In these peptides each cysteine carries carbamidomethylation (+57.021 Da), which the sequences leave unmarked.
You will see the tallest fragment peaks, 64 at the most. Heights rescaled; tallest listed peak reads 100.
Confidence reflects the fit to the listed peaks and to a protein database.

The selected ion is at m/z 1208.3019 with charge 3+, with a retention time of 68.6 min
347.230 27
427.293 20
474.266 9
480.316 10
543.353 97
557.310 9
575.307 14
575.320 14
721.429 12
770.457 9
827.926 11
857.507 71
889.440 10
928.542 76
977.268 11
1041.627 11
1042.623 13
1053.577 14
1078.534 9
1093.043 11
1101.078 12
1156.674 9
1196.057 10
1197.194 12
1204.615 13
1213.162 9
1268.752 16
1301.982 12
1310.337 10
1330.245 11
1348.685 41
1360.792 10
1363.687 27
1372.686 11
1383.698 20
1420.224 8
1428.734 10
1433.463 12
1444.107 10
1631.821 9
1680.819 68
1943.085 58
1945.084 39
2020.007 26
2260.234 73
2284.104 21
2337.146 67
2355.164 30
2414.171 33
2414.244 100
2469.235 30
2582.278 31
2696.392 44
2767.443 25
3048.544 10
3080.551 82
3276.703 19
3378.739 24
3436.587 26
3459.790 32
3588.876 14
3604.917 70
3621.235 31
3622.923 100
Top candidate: NFIVTGAETSKTNPGYPIEYTAINIASNLPVTVK, probable, 90%
Mods: none
Chemical formula: C164H260N40O52
Bond coverage: 14 of 33
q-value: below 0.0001
Protein: Thiol-activated cytolysin (D1631_06400, A0A3M7L8Z7)
Organism: Chryseobacterium nematophagum
Precursor neutral mass: 3621.884 Da
Order not fixed by the main ion series: N1-V4, G6-N13, P14-G15, I18-E19, Y20-T21, I23-N24, S27-L29, P30-V31, T32-K34
Peak labels: 347.230: y3 | 474.266: b4 | 543.353: y5 | 557.310: b5-H2O | 575.320: b5 | 857.507: y8 | 889.440: b17++ | 928.542: y9 | 1041.627: y10 | 1042.623: y10 iso1 | 1053.577: y19++ | 1268.752: y12 | 1363.687: b13 | 1383.698: b26++ | 1680.819: b16 | 1943.085: y18 | 2020.007: b19 | 2260.234: y21 | 2284.104: b21 | 2337.146: b22-H2O | 2355.164: b22 | 2582.278: b24 | 3048.544: y29 | 3080.551: b29 | 3276.703: b31 | 3459.790: b33-NH3

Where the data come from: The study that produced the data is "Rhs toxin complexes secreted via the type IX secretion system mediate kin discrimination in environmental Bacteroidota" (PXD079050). The analysed material came from Chryseobacterium nematophagum. Recorded for this sample: material: culture supernatant (secreted proteins); genotype: wild type; time: overnight culture; extract: TCA precipitation. Proteins were subjected to digestion with trypsin. Acquisition instrument: timsTOF HT.